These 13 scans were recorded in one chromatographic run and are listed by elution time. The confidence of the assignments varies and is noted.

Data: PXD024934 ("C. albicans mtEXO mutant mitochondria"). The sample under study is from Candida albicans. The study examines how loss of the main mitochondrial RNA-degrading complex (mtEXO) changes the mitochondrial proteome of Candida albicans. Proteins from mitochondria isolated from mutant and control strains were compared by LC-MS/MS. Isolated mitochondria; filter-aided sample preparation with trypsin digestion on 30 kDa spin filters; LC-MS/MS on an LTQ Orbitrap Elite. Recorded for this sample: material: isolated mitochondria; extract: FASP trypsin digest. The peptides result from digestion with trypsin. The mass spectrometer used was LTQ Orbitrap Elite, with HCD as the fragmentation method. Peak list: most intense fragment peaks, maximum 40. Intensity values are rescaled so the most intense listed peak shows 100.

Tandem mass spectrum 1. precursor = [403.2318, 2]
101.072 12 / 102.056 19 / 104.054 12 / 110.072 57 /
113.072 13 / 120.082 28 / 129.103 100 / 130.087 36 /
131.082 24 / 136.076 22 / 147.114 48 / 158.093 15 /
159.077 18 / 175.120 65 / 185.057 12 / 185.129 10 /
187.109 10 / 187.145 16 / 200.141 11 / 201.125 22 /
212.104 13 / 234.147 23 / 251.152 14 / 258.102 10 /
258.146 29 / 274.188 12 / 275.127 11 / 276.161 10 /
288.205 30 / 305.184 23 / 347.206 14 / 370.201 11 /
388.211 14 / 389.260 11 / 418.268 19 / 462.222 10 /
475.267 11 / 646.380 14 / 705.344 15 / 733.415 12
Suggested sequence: ASDILASK with an M+1 precursor (99%)
Modifications: none
Chemical formula: C34H61N9O13
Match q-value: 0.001
Residues whose order the peaks leave open: D3-I4
Fragment ions:
147.114 → y1+ +K
234.147 → y2+ +S
305.184 → y3+ +A
418.268 → y4+ +L
646.380 → y6+ +DI
733.415 → y7+ +S
159.077 → b2+ +AS
129.103 → y1-H2O+
130.087 → y1-NH3+
201.125 → y4-NH3++
131.082 → a2+

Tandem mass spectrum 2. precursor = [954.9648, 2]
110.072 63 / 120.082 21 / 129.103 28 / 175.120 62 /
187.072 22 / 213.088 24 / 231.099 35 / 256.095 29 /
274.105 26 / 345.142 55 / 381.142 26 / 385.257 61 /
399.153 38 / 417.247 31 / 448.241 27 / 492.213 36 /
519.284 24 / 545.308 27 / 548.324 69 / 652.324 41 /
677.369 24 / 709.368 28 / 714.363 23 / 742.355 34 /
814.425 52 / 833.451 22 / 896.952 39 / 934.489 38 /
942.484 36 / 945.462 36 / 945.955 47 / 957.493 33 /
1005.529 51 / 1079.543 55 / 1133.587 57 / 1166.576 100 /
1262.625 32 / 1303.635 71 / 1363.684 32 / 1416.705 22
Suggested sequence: DTGAFLHSHQHEYPLR with an M+1 precursor (99%)
Modifications: none
Chemical formula: C85H122N26O25
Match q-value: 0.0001
Residues whose order the peaks leave open: T2-G3, P14-L15
Fragment ions:
175.120 → y1+ +R
385.257 → y3+ +PL
548.324 → y4+ +Y
677.369 → y5+ +E
814.425 → y6+ +H
942.484 → y7+ +Q
1079.543 → y8+ +H
1166.576 → y9+ +S
1303.635 → y10+ +H
652.324 → y10++
896.952 → y15++
274.105 → b3+ +DTG
345.142 → b4+ +A
492.213 → b5+ +F
742.355 → b7+ +LH
256.095 → b3-H2O+
714.363 → a7+
945.462 → precursor-H2O++
945.955 → precursor-NH3++
110.072 → imm H
120.082 → imm F

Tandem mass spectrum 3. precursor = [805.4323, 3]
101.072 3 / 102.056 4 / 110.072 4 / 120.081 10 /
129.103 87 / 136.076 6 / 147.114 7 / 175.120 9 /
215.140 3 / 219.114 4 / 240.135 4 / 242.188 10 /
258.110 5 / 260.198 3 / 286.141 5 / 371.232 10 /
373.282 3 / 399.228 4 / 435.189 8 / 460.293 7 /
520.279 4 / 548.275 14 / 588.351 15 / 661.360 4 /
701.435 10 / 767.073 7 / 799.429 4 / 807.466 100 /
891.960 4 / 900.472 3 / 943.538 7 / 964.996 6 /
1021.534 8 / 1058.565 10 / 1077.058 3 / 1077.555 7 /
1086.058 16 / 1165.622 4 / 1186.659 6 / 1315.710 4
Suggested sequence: IKELEQENLEKDNQIQALTR with an M+2 precursor (99%)
Modifications: none
Chemical formula: C102H174N30O37
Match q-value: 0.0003
Residues whose order the peaks leave open: Q6-L9, N13-Q14, A17-T19
Fragment ions:
175.120 → y1+ +R
460.293 → y4+ +ALT
588.351 → y5+ +Q
701.435 → y6+ +I
943.538 → y8+ +NQ
1058.565 → y9+ +D
1186.659 → y10+ +K
1315.710 → y11+ +E
900.472 → y15++
964.996 → y16++ +E
1021.534 → y17++ +L
1086.058 → y18++ +E
767.073 → y19+++ +K
242.188 → b2+ +IK
371.232 → b3+ +E
891.960 → y15-NH3++
1077.058 → y18-H2O++
1077.555 → y18-NH3++
101.072 → imm Q
102.056 → imm E

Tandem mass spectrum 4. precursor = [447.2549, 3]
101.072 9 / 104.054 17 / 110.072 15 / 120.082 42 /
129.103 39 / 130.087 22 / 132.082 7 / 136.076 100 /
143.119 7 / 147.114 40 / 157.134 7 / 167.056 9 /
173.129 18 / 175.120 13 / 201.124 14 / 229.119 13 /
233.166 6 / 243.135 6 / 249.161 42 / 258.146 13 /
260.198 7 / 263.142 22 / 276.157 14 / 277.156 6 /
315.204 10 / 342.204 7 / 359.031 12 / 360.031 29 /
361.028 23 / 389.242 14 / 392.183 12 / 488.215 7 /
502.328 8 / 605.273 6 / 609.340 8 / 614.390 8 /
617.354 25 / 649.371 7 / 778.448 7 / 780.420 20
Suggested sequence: KDFNLAGAQFVK with an M+2 precursor (50%); else QVLYGDKQFLK with an M+1 precursor (5%)
Fragment ions, assuming the first:
147.114 → y1+ +K
649.371 → y6+
129.103 → y1-H2O+
130.087 → y1-NH3+
488.215 → b4-NH3+
101.072 → imm Q
120.082 → imm F

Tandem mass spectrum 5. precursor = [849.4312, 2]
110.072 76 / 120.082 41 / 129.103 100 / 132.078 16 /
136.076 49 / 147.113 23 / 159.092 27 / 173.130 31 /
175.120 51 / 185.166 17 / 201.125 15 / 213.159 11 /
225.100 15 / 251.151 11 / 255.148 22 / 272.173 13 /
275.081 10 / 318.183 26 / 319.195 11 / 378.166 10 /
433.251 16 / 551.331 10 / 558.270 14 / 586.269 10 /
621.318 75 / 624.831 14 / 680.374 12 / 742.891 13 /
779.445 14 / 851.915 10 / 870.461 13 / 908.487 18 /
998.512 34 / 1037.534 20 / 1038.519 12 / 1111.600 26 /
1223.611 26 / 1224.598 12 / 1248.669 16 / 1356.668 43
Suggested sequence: VDYAHLQNYGVYVR with an M+1 precursor (90%)
Modifications: none
Chemical formula: C78H113N21O22
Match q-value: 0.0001
Residues whose order the peaks leave open: V1-Y3, N8-V13
Fragment ions:
175.120 → y1+ +R
870.461 → y7+
998.512 → y8+ +Q
1111.600 → y9+ +L
1248.669 → y10+ +H
624.831 → y10++
378.166 → b3+ +VDY
586.269 → b5+ +AH
558.270 → a5+
110.072 → imm H
136.076 → imm Y

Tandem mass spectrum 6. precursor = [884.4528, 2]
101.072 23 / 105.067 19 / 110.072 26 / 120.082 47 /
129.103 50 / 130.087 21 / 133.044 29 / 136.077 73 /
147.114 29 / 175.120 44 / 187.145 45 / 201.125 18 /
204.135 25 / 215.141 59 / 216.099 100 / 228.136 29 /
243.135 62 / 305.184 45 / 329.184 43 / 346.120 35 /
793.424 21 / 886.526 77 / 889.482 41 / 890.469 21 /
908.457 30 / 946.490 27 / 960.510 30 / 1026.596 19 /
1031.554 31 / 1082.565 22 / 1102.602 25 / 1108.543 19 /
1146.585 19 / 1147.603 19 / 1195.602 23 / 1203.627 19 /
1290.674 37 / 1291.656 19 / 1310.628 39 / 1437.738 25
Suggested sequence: IEYNTSIQDIDAVTGK with an M+1 precursor (90%)
Modifications: none
Chemical formula: C76H123N19O29
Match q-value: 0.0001
Residues whose order the peaks leave open: I1-E2, Y3-I7, Q8-V13
Fragment ions:
147.114 → y1+ +K
204.135 → y2+ +G
305.184 → y3+ +T
946.490 → y9+
243.135 → b2+ +IE
129.103 → y1-H2O+
130.087 → y1-NH3+
215.141 → a2+
329.184 → int. SIQ
101.072 → imm Q
136.077 → imm Y

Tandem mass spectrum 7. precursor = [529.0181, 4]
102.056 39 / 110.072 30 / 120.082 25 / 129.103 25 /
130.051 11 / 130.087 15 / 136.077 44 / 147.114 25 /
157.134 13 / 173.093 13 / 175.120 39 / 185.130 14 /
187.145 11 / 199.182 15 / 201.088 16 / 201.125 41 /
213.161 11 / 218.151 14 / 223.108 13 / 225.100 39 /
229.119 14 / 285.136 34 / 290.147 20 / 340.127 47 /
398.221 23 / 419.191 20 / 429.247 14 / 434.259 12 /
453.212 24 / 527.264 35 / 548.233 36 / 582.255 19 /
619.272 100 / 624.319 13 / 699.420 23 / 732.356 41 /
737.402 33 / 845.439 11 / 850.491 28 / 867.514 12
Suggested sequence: SHDIEEGSNYLSHLLQAAK with an M+1 precursor (90%)
Modifications: none
Chemical formula: C91H142N26O32
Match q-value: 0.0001
Residues whose order the peaks leave open: S1-H2, E6-L11, S12-A17
Fragment ions:
147.114 → y1+ +K
218.151 → y2+ +A
867.514 → y8+
434.259 → y8++
225.100 → b2+ +SH
340.127 → b3+ +D
453.212 → b4+ +I
582.255 → b5+ +E
129.103 → y1-H2O+
130.087 → y1-NH3+
201.125 → y2-NH3+
850.491 → y8-NH3+
102.056 → imm E
110.072 → imm H
136.077 → imm Y

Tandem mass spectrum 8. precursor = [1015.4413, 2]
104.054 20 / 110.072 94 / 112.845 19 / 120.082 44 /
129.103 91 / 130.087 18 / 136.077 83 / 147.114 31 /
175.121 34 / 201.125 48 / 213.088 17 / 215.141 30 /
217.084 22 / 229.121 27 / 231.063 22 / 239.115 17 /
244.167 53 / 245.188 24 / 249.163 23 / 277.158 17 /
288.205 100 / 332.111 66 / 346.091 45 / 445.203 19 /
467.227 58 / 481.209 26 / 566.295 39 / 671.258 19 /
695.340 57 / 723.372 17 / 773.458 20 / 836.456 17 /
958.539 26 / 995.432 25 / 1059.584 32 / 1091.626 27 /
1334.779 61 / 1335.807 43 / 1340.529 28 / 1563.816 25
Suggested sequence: MNKDDEYVDDDITDDLI with an M+1 precursor (60%)
Fragment ions:
245.188 → y2+ +LI
995.432 → b8+
104.054 → imm M
136.077 → imm Y

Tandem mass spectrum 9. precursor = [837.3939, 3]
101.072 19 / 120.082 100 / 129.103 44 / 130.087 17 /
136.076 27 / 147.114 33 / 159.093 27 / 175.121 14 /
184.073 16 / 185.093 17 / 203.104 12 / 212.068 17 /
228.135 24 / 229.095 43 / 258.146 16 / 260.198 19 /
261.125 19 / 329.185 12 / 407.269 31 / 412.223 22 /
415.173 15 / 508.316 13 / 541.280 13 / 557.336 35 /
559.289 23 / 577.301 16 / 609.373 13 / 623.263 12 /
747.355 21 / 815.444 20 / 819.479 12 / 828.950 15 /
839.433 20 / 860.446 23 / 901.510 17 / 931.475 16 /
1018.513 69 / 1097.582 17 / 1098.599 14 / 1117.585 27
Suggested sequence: NNWTDKDEQNFVSALDENLEK with an M+1 precursor (90%)
Modifications: none
Chemical formula: C107H161N29O41
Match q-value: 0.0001
Residues whose order the peaks leave open: T4-N10, D16-E20
Fragment ions:
147.114 → y1+ +K
747.355 → y6+
860.446 → y7+ +L
931.475 → y8+ +A
1018.513 → y9+ +S
1117.585 → y10+ +V
559.289 → y10++
229.095 → b2+ +NN
415.173 → b3+ +W
623.263 → b10++
129.103 → y1-H2O+
130.087 → y1-NH3+
258.146 → y2-H2O+
212.068 → b2-NH3+
228.135 → int. NL
101.072 → imm Q
120.082 → imm F
159.093 → imm W

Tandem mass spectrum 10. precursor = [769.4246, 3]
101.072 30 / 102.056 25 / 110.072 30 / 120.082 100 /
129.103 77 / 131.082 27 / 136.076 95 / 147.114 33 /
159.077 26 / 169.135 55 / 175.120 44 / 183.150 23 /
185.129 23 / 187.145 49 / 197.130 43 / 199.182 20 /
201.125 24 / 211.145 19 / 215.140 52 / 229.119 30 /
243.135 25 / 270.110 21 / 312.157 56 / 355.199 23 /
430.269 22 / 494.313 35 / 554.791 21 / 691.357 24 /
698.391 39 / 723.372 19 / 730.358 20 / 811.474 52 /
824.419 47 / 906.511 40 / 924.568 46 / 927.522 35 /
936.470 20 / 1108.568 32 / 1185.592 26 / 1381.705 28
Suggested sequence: KNNVELILPVDFVTADKFDK with an M+1 precursor (90%)
Modifications: none
Chemical formula: C106H169N25O32
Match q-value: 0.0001
Residues whose order the peaks leave open: K1-L6, P9-V10, D11-V13, A15-D19
Fragment ions:
147.114 → y1+ +K
723.372 → y6+
824.419 → y7+ +T
1185.592 → y10+ +DFV
1381.705 → y12+ +PV
691.357 → y12++
698.391 → b6+
811.474 → b7+ +I
924.568 → b8+ +L
129.103 → y1-H2O+
312.157 → int. PVD
102.056 → imm E
120.082 → imm F

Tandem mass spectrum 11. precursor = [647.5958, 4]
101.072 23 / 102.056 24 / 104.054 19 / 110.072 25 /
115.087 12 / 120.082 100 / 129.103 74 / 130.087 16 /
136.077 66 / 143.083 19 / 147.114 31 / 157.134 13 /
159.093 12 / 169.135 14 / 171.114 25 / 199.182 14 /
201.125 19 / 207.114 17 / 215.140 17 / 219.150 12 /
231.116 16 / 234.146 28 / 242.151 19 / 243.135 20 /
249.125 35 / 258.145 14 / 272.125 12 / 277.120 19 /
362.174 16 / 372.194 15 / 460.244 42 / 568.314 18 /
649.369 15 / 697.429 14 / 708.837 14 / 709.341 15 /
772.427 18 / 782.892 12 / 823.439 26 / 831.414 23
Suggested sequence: VKLELGGIDPTEELKQFFEHEK with an M+1 precursor (60%)
Fragment ions:
147.114 → y1+ +K
207.114 → y3++ +HE
782.892 → y12++
831.414 → y13++ +P
697.429 → b7+
129.103 → y1-H2O+
130.087 → y1-NH3+
258.145 → y2-H2O+
101.072 → imm Q
102.056 → imm E
110.072 → imm H
120.082 → imm F

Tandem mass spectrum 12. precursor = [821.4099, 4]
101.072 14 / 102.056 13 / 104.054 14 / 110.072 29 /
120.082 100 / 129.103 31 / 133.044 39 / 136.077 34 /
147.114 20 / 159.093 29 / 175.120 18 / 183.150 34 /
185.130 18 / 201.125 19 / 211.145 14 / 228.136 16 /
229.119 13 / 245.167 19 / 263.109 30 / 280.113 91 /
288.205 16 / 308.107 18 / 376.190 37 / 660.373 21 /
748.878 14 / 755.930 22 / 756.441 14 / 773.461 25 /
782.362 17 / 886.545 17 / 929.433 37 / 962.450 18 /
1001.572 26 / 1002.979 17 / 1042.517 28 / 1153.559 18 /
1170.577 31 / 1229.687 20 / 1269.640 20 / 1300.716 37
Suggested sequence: C(cam)FDDADIIHINDEVNPIADLDIIKDELR with an M+1 precursor (85%)
Modifications: carbamidomethylation on C1
Chemical formula: C142H225N37O50S
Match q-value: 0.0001
Residues whose order the peaks leave open: C1-F2, D3-N15, P16-I17, D19-L20, K24-E26
Fragment ions:
175.120 → y1+ +R
288.205 → y2+ +L
660.373 → y5+ +KDE
773.461 → y6+ +I
886.545 → y7+ +I
1001.572 → y8+ +D
1229.687 → y10+ +DL
1300.716 → y11+ +A
755.930 → y13++ +PI
308.107 → b2+ +C(cam)F
756.441 → y6-NH3+
133.044 → a1+
280.113 → a2+
183.150 → int. PI-CO
185.130 → int. IA
201.125 → int. DI-CO
211.145 → int. PI
228.136 → int. IN
229.119 → int. DI
102.056 → imm E
110.072 → imm H
120.082 → imm F

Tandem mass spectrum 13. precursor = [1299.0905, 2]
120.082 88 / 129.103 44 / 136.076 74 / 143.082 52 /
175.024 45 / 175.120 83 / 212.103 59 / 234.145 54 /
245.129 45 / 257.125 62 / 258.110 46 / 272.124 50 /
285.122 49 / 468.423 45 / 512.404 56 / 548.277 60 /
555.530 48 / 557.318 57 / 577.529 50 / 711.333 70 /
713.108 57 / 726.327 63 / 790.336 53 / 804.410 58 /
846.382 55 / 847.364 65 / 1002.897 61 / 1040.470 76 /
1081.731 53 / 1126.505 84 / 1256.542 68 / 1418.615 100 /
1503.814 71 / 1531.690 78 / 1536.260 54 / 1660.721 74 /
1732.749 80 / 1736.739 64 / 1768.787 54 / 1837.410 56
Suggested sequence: AANFTMDLAELYESVNDYENASK with an M+2 precursor (90%)
Modifications: none
Chemical formula: C112H167N27O42S
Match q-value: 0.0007
Residues whose order the peaks leave open: F4-A9, Y12-E13, S14-D17, E19-A21, S22-K23
Fragment ions:
234.145 → y2+ +SK
548.277 → y5+ +ENA
711.333 → y6+ +Y
1126.505 → y10+
1418.615 → y12+ +YE
1531.690 → y13+ +L
1660.721 → y14+ +E
143.082 → b2+ +AA
257.125 → b3+ +N
129.103 → y1-H2O+
846.382 → b8-H2O+
847.364 → b8-NH3+
120.082 → imm F
136.076 → imm Y